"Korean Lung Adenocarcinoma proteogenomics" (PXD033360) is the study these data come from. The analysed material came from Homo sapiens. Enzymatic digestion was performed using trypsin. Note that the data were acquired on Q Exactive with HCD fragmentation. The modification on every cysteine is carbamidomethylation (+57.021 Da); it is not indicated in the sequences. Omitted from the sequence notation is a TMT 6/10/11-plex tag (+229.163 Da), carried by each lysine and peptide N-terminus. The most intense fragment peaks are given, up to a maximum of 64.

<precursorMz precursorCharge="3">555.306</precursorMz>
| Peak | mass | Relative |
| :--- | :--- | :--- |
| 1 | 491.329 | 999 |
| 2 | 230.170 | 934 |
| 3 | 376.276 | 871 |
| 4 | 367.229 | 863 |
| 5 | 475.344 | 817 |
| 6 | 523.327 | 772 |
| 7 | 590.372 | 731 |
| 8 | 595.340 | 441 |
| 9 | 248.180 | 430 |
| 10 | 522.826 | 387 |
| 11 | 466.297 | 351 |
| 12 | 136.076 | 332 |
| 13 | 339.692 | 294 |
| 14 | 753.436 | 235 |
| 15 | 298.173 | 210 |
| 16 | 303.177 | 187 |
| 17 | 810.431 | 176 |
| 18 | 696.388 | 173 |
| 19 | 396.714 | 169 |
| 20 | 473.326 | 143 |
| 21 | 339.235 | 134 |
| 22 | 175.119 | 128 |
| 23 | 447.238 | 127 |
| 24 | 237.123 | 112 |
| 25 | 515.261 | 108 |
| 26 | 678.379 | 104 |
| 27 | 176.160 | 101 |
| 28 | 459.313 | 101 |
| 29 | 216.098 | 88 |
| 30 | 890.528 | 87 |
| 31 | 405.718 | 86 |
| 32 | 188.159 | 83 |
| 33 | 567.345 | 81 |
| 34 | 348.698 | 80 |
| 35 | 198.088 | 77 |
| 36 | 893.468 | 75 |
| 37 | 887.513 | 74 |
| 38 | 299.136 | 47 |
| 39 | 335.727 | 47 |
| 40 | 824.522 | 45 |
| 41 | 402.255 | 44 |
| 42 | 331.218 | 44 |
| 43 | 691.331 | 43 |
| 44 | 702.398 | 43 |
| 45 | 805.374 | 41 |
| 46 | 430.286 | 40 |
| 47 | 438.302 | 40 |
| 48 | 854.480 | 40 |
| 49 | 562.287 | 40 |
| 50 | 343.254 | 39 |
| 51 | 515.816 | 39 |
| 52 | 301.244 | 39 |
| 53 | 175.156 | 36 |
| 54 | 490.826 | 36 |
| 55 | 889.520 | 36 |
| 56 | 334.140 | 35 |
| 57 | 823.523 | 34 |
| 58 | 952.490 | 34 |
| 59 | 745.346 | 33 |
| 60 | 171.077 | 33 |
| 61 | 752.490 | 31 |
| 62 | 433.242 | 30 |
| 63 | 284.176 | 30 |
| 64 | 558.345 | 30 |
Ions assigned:
376.276	y1+
475.344	y2+
590.372	y3+
753.436	y4+
854.480	y5+
367.229	b1+
466.297	b2+
595.340	b3+
298.173	b3++
696.388	b4+
348.698	b4++
810.431	b5+
405.718	b5++
678.379	b4-H2O+
339.692	b4-H2O++
396.714	b5-H2O++
893.468	b6-H2O+
447.238	b6-H2O++
339.235	a1+
438.302	a2+
567.345	a3+
198.088	TN-H2O internal
216.098	TN internal
136.076	Y immonium
230.170	tag ion
Putative peptide: HVETNTYDVK (prob. 0.99)
Matched intensity: 62%; Backbone bonds with an ion: 9 of 9; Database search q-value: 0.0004; Protein match: Advillin (AVIL, O75366); Organism: Homo sapiens; Measured neutral mass: 1662.896 Da